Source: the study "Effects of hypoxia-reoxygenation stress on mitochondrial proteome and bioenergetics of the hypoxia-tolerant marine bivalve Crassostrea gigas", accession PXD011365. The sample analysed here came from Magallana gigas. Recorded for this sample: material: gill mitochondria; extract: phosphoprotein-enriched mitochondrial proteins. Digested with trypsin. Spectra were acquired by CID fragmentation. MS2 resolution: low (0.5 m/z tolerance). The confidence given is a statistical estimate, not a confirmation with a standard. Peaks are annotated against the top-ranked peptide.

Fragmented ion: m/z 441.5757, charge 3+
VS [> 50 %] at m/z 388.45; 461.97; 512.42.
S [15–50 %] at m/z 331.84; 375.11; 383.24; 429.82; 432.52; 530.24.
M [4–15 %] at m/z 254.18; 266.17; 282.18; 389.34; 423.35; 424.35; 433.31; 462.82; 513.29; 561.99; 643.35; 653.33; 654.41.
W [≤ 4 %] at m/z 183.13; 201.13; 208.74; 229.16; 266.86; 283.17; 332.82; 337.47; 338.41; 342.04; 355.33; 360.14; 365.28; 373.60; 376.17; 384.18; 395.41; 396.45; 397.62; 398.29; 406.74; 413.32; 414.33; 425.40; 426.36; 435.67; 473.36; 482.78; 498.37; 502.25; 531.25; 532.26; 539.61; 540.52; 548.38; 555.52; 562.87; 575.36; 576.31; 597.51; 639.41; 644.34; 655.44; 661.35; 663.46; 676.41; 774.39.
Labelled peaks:
331.84	y5 2+
388.45	y6 2+
461.97	y7 2+
512.42	y8 2+
561.99	y9 2+
375.11	y9 3+
201.13	b2
282.18	b3-H2O
383.24	b4-H2O
530.24	b5-H2O
643.35	b6-H2O
774.39	b7-H2O
384.18	b4-H2O isotope
644.34	b6-H2O isotope
ID: EAVTFLMDIKR, 0.99
Formula: C59H99N15O17S
Monoisotopic mass: 1321.7064 Da
Error: -0.9 ppm
Bonds covered: 5 of 10
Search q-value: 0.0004
Measured neutral mass: 1321.705 Da